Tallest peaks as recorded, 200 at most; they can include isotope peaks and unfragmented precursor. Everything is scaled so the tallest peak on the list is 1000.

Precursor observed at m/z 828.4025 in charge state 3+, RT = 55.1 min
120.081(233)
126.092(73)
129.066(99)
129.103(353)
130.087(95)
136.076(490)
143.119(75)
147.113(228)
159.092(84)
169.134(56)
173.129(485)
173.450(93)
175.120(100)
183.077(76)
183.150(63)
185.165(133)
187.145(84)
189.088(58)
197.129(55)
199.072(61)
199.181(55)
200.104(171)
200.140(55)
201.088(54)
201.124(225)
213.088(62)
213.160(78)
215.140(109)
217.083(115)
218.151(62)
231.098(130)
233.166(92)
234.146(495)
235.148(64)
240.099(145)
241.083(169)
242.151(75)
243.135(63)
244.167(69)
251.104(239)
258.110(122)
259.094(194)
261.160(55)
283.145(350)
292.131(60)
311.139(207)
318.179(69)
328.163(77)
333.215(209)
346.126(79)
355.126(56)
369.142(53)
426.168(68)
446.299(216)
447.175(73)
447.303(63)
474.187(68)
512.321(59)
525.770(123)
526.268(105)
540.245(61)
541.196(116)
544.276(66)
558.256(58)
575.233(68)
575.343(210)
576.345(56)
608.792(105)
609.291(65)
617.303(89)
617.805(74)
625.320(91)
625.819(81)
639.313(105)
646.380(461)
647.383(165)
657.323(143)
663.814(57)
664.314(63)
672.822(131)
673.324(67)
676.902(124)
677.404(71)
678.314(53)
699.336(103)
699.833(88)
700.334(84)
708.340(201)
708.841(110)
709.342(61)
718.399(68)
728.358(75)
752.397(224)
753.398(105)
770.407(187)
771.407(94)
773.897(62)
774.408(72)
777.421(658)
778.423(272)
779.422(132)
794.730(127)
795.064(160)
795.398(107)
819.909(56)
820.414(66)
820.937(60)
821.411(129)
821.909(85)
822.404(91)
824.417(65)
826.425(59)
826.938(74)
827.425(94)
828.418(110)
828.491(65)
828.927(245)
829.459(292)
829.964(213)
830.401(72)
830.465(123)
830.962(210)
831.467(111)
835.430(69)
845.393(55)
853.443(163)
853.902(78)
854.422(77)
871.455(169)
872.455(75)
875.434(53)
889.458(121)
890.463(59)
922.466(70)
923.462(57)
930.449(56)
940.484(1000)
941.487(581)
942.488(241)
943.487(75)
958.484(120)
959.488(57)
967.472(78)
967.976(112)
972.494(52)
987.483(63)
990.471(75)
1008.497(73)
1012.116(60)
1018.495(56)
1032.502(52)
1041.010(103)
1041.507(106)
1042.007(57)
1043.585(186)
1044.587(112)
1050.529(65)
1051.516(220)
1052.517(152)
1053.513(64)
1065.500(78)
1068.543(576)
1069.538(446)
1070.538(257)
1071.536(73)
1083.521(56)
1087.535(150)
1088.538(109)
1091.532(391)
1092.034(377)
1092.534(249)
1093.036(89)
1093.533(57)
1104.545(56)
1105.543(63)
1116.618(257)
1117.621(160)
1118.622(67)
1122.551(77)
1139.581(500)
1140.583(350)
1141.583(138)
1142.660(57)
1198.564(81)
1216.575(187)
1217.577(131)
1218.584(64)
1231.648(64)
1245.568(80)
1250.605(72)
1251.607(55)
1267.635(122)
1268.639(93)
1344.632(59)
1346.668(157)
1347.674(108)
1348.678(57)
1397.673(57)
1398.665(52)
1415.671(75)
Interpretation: EENGKVLTSEEQAQYMAELVSK
Confidence: almost certain
Could also be: nothing close
Error: -1.6 ppm
Explained intensity: 59%
Bonds covered: 18 of 21
Residues whose order the peaks leave open: N3-K5
Peak labels: 129.103 is y1-H2O, 130.087 is y1-NH3, 136.076 is immonium Y, 147.113 is y1, 183.077 is int AE-H2O, 185.165 is int VL-CO, 189.088 is int TS, 199.072 is int SE-H2O, 200.104 is int QA, 201.088 is int AE, 213.160 is int VL, 215.140 is y4-NH3++, 217.083 is int SE, 231.098 is a2, 234.146 is y2, 235.148 is y2 isotope, 240.099 is int EQ-H2O, 241.083 is b2-H2O, 243.135 is int EL, 258.110 is int EQ, 259.094 is b2, 292.131 is int QY, 328.163 is int QAQ, 333.215 is y3, 346.126 is int SEE, 355.126 is b3-H2O, 446.299 is y4, 447.175 is int TSEE, 447.303 is y4 isotope, 474.187 is int SEEQ, 525.770 is y9-H2O++, 526.268 is y9-H2O++ isotope, 540.245 is b5-H2O, 558.256 is b5, 575.343 is y5, 576.345 is y5 isotope, 608.792 is b11++, 609.291 is b11++ isotope, 625.320 is y11-H2O++, 625.819 is y11-H2O++ isotope, 639.313 is b6-H2O, 646.380 is y6, 647.383 is y6 isotope, 657.323 is b6, 663.814 is b12-H2O++, 664.314 is b12-H2O++ isotope, 672.822 is b12++, 673.324 is b12++ isotope, 699.336 is b13-H2O++, 699.833 is b13-H2O++ isotope, 700.334 is b13-H2O++ 2nd isotope, 708.340 is b13++, 708.841 is b13++ isotope, 709.342 is b13++ 2nd isotope, 752.397 is b7-H2O, 753.398 is b7-H2O isotope, 770.407 is b7, 771.407 is b7 isotope, 777.421 is y7, 778.423 is y7 isotope, 779.422 is y7 2nd isotope, 845.393 is b15-NH3++, 853.443 is b8-H2O, 853.902 is b15++, 854.422 is b8-NH3, 871.455 is b8, 872.455 is b8 isotope, 922.466 is y8-H2O, 923.462 is y8-H2O isotope, 940.484 is y8, 941.487 is y8 isotope, 942.488 is y8 2nd isotope, 943.487 is y8 3rd isotope, 958.484 is b9, 959.488 is b9 isotope, 1050.529 is y9-H2O, 1051.516 is y9-NH3, 1052.517 is y9-NH3 isotope, 1053.513 is y9-NH3 2nd isotope, 1068.543 is y9, 1069.538 is y9 isotope, 1070.538 is y9 2nd isotope, 1071.536 is y9 3rd isotope, 1087.535 is b10, 1088.538 is b10 isotope, 1104.545 is y20-NH3++, 1122.551 is y10-NH3, 1139.581 is y10, 1140.583 is y10 isotope, 1141.583 is y10 2nd isotope, 1198.564 is b11-H2O, 1216.575 is b11, 1217.577 is b11 isotope, 1218.584 is b11 2nd isotope, 1250.605 is y11-NH3, 1251.607 is y11-NH3 isotope, 1267.635 is y11, 1268.639 is y11 isotope, 1344.632 is b12, 1415.671 is b13
Probable second peptide in the scan: YFDDPSTITVEEIK, 2+, precursor 828.90. Ions: 311.139 is b2, 426.168 is b3, 541.196 is b4, 718.399 is y6, 1116.618 is y10, 1231.648 is y11, 1346.668 is y12

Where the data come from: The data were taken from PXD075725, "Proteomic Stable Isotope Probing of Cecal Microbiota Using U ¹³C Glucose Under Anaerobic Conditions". The sample: organism: mouse cecal microbiota; treatment: 100% U-13C glucose labelling; medium: deoxygenated M9 medium with 0.3 g/L sodium thioglycolate; setting: anaerobic incubation. The protease here was trypsin. Instrument and fragmentation method: Orbitrap Fusion Lumos, HCD.